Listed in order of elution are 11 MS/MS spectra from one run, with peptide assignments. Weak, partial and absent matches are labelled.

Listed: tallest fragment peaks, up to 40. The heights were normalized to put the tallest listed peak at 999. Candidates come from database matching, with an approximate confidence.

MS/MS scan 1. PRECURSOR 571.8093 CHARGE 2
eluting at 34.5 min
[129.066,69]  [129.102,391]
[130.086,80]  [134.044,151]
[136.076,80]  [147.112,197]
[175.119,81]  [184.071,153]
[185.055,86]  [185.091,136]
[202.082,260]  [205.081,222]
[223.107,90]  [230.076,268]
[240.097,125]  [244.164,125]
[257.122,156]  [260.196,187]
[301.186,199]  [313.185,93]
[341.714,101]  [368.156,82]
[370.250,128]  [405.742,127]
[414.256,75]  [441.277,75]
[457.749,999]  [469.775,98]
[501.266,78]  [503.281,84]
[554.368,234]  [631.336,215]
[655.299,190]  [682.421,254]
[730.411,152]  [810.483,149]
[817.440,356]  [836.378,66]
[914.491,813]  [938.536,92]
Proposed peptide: KIQALQQQAD [0.99]
Molecular formula: C48H83N15O17
Precursor neutral mass: 1141.604 Da
Residues whose order the peaks leave open: K1-Q3
Annotation: [(134.044, "y(1)"), (205.081, "y(2)"), (313.185, "IQA internal"), (341.714, "b(6)^2"), (370.250, "b(3)"), (405.742, "b(7)^2"), (441.277, "b(4)"), (469.775, "b(8)^2"), (554.368, "b(5)"), (682.421, "b(6)"), (810.483, "b(7)"), (938.536, "b(8)")]

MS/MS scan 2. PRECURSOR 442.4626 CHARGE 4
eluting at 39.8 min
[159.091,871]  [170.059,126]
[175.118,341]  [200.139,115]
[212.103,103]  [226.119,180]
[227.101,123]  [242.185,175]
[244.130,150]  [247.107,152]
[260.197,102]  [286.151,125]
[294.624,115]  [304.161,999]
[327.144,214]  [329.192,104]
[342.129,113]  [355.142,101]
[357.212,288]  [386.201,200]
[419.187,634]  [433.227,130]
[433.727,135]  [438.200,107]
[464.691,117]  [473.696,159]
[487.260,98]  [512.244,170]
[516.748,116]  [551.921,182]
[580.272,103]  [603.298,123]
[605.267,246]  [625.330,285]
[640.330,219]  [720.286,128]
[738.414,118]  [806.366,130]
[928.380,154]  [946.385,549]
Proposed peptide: IKDPN[Ammonia-loss]AAKPEDWDER [0.65]
Precursor neutral mass: 1765.821 Da
Annotation: [(159.091, "imm W"), (175.118, "y(1)"), (200.139, "AK internal"), (227.101, "PE internal"), (242.185, "b(2)"), (244.130, "KD internal"), (286.151, "y(2)-H2O"), (294.624, "y(4)-NH3^2"), (304.161, "y(2)"), (342.129, "PED internal"), (357.212, "b(3)"), (419.187, "y(3)"), (438.200, "KDPN[Ammonia-loss] internal"), (464.691, "y(7)-H2O^2"), (473.696, "y(7)^2"), (551.921, "y(14)^3"), (605.267, "y(4)"), (720.286, "y(5)"), (928.380, "y(7)-H2O"), (946.385, "y(7)")]

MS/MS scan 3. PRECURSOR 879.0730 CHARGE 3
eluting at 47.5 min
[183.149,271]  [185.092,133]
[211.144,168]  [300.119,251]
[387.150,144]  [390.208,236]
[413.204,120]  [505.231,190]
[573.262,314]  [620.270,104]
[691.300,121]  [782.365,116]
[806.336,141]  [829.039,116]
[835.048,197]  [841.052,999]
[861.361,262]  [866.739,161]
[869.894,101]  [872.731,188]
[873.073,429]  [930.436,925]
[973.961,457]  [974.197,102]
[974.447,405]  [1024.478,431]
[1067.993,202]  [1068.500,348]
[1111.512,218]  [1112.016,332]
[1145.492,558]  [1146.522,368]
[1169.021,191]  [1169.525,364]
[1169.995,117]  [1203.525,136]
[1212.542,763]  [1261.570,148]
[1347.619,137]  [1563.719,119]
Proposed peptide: LPSDSSTSPSLSQTTPNKDADDQSR picked at isotope +1 [0.99]
Molecular formula: C105H172N32O47
Precursor neutral mass: 2634.197 Da (M+1 peak)
Residues whose order the peaks leave open: P9-Q13, P16-K18, Q23-R25
Annotation: [(183.149, "a(2)"), (185.092, "PS internal"), (211.144, "b(2)"), (300.119, "PSD internal"), (387.150, "PSDS internal"), (390.208, "y(3)"), (413.204, "b(4)"), (505.231, "y(4)"), (573.262, "y(10)^2"), (620.270, "y(5)"), (691.300, "y(6)"), (806.336, "y(7)"), (841.052, "y(24)^3"), (872.731, "p-H2O^3"), (873.073, "p-NH3^3"), (930.436, "y(17)^2"), (973.961, "y(18)^2"), (1024.478, "y(19)^2"), (1067.993, "y(20)^2"), (1068.500, "y(20)^2 13C"), (1111.512, "y(21)^2"), (1112.016, "y(21)^2 13C"), (1169.021, "y(22)^2"), (1169.525, "y(22)^2 13C"), (1203.525, "y(23)-H2O^2"), (1212.542, "y(23)^2"), (1347.619, "y(12)")]

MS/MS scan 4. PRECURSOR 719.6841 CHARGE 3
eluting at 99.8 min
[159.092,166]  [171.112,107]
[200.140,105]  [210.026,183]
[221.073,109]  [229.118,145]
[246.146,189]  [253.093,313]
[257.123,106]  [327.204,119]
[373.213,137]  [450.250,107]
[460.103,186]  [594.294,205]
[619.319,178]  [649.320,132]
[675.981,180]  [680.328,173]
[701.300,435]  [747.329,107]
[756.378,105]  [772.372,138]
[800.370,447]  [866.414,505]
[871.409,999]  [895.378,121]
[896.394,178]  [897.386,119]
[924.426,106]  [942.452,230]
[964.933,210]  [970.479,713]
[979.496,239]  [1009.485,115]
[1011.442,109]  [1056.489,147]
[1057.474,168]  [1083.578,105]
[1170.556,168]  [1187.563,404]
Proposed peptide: DHPFGFVAVPTKNPDGTMNL [0.90]
Molecular formula: C97H145N25O29S
Precursor neutral mass: 2156.030 Da
Residues whose order the peaks leave open: D1-H2, P3-F6, P10-N13, P14-M18, N19-L20
Annotation: [(171.112, "VA internal"), (229.118, "y(2)-NH3"), (246.146, "y(2)"), (253.093, "b(2)"), (327.204, "PTK internal"), (594.294, "y(11)^2"), (619.319, "PFGFVA internal"), (701.300, "b(6)"), (747.329, "y(7)"), (772.372, "a(7)"), (800.370, "b(7)"), (871.409, "b(8)"), (970.479, "b(9)"), (1170.556, "y(11)-NH3"), (1187.563, "y(11)")]

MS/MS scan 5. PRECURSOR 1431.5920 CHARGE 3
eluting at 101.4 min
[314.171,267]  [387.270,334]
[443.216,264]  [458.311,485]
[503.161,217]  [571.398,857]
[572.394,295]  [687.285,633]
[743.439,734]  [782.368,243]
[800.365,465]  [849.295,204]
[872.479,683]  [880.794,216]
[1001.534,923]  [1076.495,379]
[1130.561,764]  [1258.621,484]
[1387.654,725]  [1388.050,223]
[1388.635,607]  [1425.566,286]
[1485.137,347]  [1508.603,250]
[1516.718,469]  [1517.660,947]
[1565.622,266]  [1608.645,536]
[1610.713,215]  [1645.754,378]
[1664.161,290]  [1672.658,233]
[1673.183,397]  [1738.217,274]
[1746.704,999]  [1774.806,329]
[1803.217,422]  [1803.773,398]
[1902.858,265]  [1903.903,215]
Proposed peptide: LAEEEDLFESC[Carbamidomethyl]GHPEEEEEEEQ[Deamidated]EEEQEEEGDLALVR picked at isotope +1 [0.80] or LAEEEDLFESC[Carbamidomethyl]GHPEEEEEEEQEEEQEEEGDLALVR picked at isotope +2 [0.05]
A deamidated peptide is hard to tell from a heavier isotope of the unmodified one.
Precursor neutral mass: 4291.754 Da (M+1 peak)
Annotation (best match): [(314.171, "b(3)"), (387.270, "y(3)"), (443.216, "b(4)"), (458.311, "y(4)"), (503.161, "EEED internal"), (571.398, "y(5)"), (687.285, "b(6)"), (743.439, "y(7)"), (782.368, "b(7)-H2O"), (800.365, "b(7)"), (872.479, "y(8)"), (1001.534, "y(9)"), (1076.495, "b(9)"), (1130.561, "y(10)"), (1258.621, "y(11)"), (1387.654, "y(12)"), (1425.566, "p-NH3^3"), (1485.137, "y(25)^2"), (1516.718, "y(13)"), (1608.645, "y(27)^2"), (1645.754, "y(14)"), (1664.161, "y(28)-H2O^2"), (1673.183, "y(28)^2"), (1738.217, "y(29)-NH3^2"), (1746.704, "y(29)^2"), (1774.806, "y(15)"), (1803.217, "y(30)^2")]

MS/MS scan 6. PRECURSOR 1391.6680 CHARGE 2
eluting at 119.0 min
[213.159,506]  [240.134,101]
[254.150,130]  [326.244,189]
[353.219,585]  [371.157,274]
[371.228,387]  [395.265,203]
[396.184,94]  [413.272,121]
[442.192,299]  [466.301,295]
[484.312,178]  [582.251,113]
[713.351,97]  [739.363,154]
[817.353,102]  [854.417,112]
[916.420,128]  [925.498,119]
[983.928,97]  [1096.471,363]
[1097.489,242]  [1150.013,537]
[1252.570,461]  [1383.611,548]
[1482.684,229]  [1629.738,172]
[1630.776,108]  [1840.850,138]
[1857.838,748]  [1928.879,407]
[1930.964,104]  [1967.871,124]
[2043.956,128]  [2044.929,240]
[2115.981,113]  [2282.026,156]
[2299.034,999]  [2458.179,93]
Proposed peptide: VIISAPSADAPMFVMGVNQDKYDNSL [0.90]
Molecular formula: C122H192N30O40S2
Precursor neutral mass: 2781.321 Da
Residues whose order the peaks leave open: V1-I2, P6-D9, P11-M12, G16-V17, N18-D20, K21-L26
Annotation: [(213.159, "b(2)"), (326.244, "b(3)"), (371.157, "PSAD internal"), (395.265, "b(4)-H2O"), (413.272, "b(4)"), (442.192, "PSADA internal"), (466.301, "b(5)-H2O"), (484.312, "b(5)"), (739.363, "y(6)"), (925.498, "b(10)"), (1096.471, "y(9)"), (1150.013, "y(21)^2"), (1252.570, "y(11)"), (1383.611, "y(12)"), (1482.684, "y(13)"), (1629.738, "y(14)"), (1840.850, "y(16)-NH3"), (1857.838, "y(16)"), (1928.879, "y(17)"), (2043.956, "b(20)"), (2282.026, "y(21)-NH3"), (2299.034, "y(21)")]

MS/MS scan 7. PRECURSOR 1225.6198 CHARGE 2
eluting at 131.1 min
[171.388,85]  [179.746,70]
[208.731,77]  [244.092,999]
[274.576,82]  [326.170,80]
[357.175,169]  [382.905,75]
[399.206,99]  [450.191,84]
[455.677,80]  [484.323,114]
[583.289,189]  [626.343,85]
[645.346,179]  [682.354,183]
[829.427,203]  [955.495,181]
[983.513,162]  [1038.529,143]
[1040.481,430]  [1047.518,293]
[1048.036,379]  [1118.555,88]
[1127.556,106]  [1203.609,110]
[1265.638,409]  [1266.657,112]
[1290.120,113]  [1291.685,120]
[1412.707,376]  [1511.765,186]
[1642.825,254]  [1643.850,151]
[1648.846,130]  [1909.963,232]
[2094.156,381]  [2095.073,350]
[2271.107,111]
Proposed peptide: DQIPSPGLMVFPKPPSALEYTY [0.90]
Molecular formula: C115H172N24O33S
Precursor neutral mass: 2449.225 Da
Residues whose order the peaks leave open: D1-Q2, P4-S5, P6-L8, P12-K13, P14-Y22
Annotation: [(244.092, "b(2)"), (357.175, "b(3)"), (399.206, "PGLM internal"), (583.289, "PSPGLM internal"), (955.495, "y(17)^2"), (1038.529, "b(10)"), (1040.481, "y(9)"), (1047.518, "y(19)^2"), (1265.638, "y(11)"), (1412.707, "y(12)"), (1511.765, "y(13)"), (1642.825, "y(14)"), (1909.963, "y(17)")]

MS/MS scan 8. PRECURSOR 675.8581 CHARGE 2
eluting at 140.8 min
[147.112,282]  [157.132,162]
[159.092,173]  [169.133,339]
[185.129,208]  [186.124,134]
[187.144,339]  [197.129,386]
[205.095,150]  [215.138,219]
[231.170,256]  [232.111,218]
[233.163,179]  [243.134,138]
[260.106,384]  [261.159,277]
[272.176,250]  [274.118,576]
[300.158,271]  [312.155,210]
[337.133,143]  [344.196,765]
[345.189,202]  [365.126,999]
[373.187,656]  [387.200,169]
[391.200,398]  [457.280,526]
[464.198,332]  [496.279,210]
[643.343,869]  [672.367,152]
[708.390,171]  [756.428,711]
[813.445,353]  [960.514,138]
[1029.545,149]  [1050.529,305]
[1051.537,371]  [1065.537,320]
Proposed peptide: LADPVFIGFC[Carbamidomethyl]VL [0.99]
Molecular formula: C65H99N13O16S
Precursor neutral mass: 1349.702 Da
Residues whose order the peaks leave open: L1-A2, P4-V5, V11-L12
Annotation: [(157.132, "a(2)"), (185.129, "b(2)"), (231.170, "y(2)"), (300.158, "b(3)"), (312.155, "DPV internal"), (344.196, "PVF internal"), (365.126, "GFC[Carbamidomethyl] internal"), (373.187, "y(3)-H2O"), (391.200, "y(3)"), (457.280, "PVFI internal"), (464.198, "GFC[Carbamidomethyl]V internal"), (496.279, "b(5)"), (643.343, "b(6)"), (756.428, "b(7)"), (813.445, "b(8)"), (960.514, "b(9)")]

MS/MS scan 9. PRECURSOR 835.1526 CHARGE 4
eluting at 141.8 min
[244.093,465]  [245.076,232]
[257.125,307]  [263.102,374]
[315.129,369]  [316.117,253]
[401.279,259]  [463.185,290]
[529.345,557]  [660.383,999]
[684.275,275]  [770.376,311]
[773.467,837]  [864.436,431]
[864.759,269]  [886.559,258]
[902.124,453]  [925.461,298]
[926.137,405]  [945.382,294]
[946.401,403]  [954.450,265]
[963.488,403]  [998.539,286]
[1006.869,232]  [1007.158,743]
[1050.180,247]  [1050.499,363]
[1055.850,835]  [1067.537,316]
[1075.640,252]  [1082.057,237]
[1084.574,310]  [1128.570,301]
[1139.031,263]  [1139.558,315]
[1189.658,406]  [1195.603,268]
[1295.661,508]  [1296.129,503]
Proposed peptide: TAFDEAIAELDTLNEDSYKDSTLIMQLLR with a sodium ion in place of a proton (+21.982 Da) (unlocalised) [0.40]
Precursor neutral mass: 3336.581 Da
Annotation: [(401.279, "y(3)"), (463.185, "AFDE internal"), (529.345, "y(4)"), (660.383, "y(5)"), (773.467, "y(6)"), (886.559, "y(7)"), (925.461, "y(24)^3"), (963.488, "y(16)^2"), (1055.850, "y(27)^3"), (1189.658, "y(10)"), (1195.603, "y(20)^2"), (1295.661, "y(22)^2")]

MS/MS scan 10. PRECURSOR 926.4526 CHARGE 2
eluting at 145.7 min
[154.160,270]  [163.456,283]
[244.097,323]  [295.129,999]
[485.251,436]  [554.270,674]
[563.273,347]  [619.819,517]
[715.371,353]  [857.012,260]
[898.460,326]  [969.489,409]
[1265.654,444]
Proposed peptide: VPSTEAEALASSLMGLFE [0.60]
Precursor neutral mass: 1850.891 Da
Annotation: [(295.129, "y(2)"), (898.460, "b(9)"), (969.489, "b(10)")]

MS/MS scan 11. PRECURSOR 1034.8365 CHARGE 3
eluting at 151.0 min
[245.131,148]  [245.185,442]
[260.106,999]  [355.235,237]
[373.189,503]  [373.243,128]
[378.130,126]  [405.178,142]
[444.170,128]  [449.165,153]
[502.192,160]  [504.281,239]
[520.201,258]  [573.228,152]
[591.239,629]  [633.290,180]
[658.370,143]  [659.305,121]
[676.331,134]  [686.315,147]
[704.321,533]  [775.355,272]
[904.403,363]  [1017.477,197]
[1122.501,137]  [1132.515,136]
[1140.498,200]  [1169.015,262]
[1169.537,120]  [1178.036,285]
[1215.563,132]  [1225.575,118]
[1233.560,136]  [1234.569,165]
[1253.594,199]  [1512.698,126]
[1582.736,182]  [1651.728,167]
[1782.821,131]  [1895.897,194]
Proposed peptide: AAFDDAIAELDTLSEESYKDSTLIMQLL [0.90]
Molecular formula: C136H216N30O50S
Precursor neutral mass: 3101.488 Da
Residues whose order the peaks leave open: A1-D4, L13-I24
Annotation: [(245.131, "IM internal"), (245.185, "y(2)"), (260.106, "MQ internal"), (355.235, "y(3)-H2O"), (373.189, "IMQ internal"), (373.243, "y(3)"), (378.130, "FDD internal"), (405.178, "b(4)"), (449.165, "AFDD internal"), (502.192, "b(5)-H2O"), (504.281, "y(4)"), (520.201, "b(5)"), (573.228, "b(6)-H2O"), (591.239, "b(6)"), (676.331, "a(7)"), (686.315, "b(7)-H2O"), (704.321, "b(7)"), (775.355, "b(8)"), (904.403, "b(9)"), (1017.477, "b(10)"), (1132.515, "b(11)"), (1178.036, "b(22)-H2O^2"), (1215.563, "b(12)-H2O"), (1233.560, "b(12)"), (1234.569, "b(23)-H2O^2")]

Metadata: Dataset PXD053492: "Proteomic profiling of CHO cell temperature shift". The sample is from Cricetulus griseus. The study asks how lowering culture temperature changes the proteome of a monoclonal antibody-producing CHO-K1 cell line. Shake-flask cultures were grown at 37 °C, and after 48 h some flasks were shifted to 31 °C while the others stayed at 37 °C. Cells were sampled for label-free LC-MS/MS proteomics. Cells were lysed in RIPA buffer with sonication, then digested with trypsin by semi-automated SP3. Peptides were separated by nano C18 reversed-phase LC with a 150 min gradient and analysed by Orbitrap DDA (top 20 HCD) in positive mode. The sample: strain: CHO-K1 (monoclonal antibody producing); material: cells; medium: SFM-II; treatment: temperature shift to 31 °C. The enzyme used for digestion was trypsin. Precursors were fragmented using HCD; instrument: Orbitrap Eclipse.